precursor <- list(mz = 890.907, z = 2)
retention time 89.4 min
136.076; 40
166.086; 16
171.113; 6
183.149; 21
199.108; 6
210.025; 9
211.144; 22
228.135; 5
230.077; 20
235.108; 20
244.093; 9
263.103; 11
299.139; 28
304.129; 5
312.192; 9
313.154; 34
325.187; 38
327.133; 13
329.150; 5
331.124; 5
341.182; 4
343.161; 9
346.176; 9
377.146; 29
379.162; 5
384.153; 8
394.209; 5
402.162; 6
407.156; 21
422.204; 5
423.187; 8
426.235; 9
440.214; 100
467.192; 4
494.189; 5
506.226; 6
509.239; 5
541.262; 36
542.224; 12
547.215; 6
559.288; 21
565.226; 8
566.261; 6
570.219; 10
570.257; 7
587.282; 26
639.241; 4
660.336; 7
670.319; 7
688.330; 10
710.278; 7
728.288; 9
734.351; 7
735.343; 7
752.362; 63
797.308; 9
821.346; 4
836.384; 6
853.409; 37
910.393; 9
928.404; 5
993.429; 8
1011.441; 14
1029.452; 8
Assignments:
immonium Y: 136.076
y1: 166.086
int. GGE: 244.093
a2: 299.139
int. ITP: 312.192
y2: 313.154
int. PLN: 325.187
b2: 327.133
int. GGES: 331.124
int. LND: 343.161
int. NDF: 377.146
b3: 384.153
int. YGGE: 407.156
int. TPLN: 426.235
int. PLND: 440.214
y4: 542.224
b5: 570.219
int. PLNDF: 587.282
b6-H2O: 639.241
b7-H2O: 710.278
b7: 728.288
y6-H2O: 734.351
y6: 752.362
b8-H2O: 797.308
y7-NH3: 836.384
y7: 853.409
b9-H2O: 910.393
b9: 928.404
b10-H2O: 1011.441
b10: 1029.452
Possible peptides:
#1 YYGGESASITPLNDFF - 0.99
Elemental formula: C83H113N17O27 | Monoisotopic mass: 1779.7992 Da | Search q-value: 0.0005 | Source protein: Rab GDP dissociation inhibitor (PLOB_00019207, A0ABN8RGQ6) | Species: Porites lobata | Neutral mass: 1779.799 Da

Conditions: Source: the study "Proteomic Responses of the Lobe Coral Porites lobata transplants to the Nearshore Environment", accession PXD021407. The material is from Porites lobata. Experimental condition: material: coral fragment; extract: host S9 post-mitochondrial protein fraction, tryptic digest. The sample was digested using trypsin. For these measurements the instrument was Q Exactive and fragmentation was done by HCD.